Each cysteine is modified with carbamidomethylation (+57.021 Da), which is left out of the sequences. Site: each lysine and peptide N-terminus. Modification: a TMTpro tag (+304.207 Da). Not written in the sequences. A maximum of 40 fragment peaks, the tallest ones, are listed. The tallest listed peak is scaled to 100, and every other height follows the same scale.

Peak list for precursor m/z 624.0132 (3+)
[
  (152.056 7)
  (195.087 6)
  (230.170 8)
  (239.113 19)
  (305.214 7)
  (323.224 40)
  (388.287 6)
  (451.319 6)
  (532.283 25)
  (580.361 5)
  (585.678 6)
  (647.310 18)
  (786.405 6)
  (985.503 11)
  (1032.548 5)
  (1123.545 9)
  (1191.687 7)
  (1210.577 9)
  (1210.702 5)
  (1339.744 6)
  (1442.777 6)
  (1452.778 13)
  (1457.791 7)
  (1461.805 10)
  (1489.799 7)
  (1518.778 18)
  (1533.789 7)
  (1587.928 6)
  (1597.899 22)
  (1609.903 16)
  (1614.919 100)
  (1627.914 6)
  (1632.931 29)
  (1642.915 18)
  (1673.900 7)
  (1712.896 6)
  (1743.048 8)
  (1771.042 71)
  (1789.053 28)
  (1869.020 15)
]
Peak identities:
451.319: y_1 +K
580.361: y_2 +E
305.214: tag ion
Suggested sequence: KDRS[+79.9663]DEK, 90%
Modifications: phosphorylation on S4; Monoisotopic mass: 1869.0179 Da; Precursor error: -0.1 ppm; Explained intensity: 3%; Cleavages seen: 2 of 6; Organism: Mus musculus

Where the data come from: Sampled organism(s): Mus musculus. Sample details: material: chondrocytes; extract: phosphopeptide enriched (Fe-NTA); fraction: 01. The proteins had been digested by trypsin. Instrument | Orbitrap Fusion Lumos.